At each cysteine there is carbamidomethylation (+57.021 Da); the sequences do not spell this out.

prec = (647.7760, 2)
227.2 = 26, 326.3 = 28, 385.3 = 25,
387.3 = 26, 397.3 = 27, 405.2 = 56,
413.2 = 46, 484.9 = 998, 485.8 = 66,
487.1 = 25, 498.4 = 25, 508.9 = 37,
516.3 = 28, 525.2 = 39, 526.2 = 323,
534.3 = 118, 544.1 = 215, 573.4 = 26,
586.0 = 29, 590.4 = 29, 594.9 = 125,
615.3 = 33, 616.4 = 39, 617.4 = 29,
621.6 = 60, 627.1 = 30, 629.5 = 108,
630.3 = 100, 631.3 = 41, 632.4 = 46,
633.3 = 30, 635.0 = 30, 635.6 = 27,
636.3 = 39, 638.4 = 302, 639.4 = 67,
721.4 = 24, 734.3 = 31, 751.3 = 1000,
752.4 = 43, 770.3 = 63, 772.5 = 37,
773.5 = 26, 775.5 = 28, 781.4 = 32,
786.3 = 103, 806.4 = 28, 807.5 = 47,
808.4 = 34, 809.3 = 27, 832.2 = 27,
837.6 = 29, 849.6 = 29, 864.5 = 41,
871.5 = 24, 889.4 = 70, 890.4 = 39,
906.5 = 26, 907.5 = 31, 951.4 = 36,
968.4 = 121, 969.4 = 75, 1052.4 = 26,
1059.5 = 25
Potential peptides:
* DVESLPESNSSM, fairly high, 90%
From protein: EF-hand domain-containing protein (A0A8W8MDN1); Protein positions: 394-405; Order not shown by the fragments: D1-E3, P6-E7, S8-M12
Annotated peaks:
mz,ion
413.2,b4-18
516.3,a5
525.2,y5
526.2,b5-18
544.1,b5
636.3,y6-18
638.4,p-18^2+
734.3,y7-17
751.3,y7
770.3,b7
864.5,y8
951.4,y9

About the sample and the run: Origin (species): Magallana gigas. Conditions of this sample: material: gill mitochondria; extract: phosphoprotein-enriched mitochondrial proteins. enzyme=trypsin. The experiment used CID for fragmentation. Fragment m/z values are accurate only to about 0.5.